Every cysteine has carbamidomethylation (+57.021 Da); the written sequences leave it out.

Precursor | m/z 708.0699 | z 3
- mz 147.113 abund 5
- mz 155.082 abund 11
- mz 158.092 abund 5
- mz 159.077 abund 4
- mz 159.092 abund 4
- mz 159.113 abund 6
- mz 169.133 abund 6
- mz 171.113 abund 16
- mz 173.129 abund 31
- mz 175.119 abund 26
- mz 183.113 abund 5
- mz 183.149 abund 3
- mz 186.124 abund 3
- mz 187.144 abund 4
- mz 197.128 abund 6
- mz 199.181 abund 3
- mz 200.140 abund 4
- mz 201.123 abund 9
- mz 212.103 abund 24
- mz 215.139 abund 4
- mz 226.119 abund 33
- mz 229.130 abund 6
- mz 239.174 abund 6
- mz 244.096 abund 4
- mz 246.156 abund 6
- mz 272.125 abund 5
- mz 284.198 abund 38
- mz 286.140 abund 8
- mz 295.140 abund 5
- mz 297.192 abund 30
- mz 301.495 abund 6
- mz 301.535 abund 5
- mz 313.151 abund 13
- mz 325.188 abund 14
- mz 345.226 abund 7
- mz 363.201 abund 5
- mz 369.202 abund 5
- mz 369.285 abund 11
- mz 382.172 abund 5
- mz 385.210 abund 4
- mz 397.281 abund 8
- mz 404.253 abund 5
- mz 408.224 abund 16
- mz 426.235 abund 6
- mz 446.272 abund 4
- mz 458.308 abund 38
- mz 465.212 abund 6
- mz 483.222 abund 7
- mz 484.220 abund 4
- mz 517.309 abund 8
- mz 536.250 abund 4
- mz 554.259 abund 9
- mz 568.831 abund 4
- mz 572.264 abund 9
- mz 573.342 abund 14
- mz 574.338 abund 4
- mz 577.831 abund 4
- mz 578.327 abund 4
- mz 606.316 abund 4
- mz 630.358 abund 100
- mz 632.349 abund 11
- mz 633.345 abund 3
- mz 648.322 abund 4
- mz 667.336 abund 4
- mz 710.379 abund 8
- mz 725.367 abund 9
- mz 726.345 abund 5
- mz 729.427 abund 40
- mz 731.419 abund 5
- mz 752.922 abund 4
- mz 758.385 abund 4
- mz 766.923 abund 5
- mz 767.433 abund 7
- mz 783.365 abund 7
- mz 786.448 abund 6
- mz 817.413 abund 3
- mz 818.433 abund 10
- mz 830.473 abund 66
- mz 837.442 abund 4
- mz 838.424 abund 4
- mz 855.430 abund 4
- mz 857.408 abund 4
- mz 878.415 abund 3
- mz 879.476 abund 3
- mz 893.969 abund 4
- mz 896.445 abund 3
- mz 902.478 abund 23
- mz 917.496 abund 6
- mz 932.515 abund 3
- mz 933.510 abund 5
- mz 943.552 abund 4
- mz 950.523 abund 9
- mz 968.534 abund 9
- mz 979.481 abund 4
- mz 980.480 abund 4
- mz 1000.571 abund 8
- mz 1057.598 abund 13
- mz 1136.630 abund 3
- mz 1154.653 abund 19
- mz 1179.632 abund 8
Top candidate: LGLLPQSSTAPGGITVGDLVAR
Confidence: high
Could also be: none in contention
Chemical formula: C93H160N26O30 | Precursor mass error: +4.0 ppm | Backbone bonds with an ion: 15 of 21 | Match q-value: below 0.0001 | Precursor neutral mass: 2121.188 Da | Order taken from the database: L1-G2, P5-A10
Interpreted peaks:
int(PG)	155.08
y1-NH3	158.09
b2	171.11
int(TV-CO)	173.13
y1	175.12
int(TV-H2O)	183.11
int(IT-CO)	187.14
int(IT-H2O)	197.13
int(TV)	201.12
int(PGG)	212.10
int(IT)	215.14
int(PQ)	226.12
y2-NH3	229.13
y2	246.16
int(VGD)	272.13
b3	284.20
int(GDL)	286.14
int(PQS-H2O)	295.14
int(PQS)	313.15
int(PGGI)	325.19
y3	345.23
a4	369.29
int(VGDL)	385.21
b4	397.28
int(LPQS)	426.24
y4	458.31
y12-H2O++	568.83
int(PQSSTA)	572.26
y5	573.34
y12++	577.83
y6	630.36
y7	729.43
y8	830.47
y9	943.55
b10-H2O	950.52
b10	968.53
y10	1000.57
y11	1057.60
y12-H2O	1136.63
y12	1154.65
b13	1179.63

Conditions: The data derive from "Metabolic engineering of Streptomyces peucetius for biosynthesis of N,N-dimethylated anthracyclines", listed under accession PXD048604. Material from Streptomyces peucetius subsp. caesius was analysed. The enzyme used for digestion was trypsin. Acquisition details: instrument Q Exactive HF, fragmentation HCD.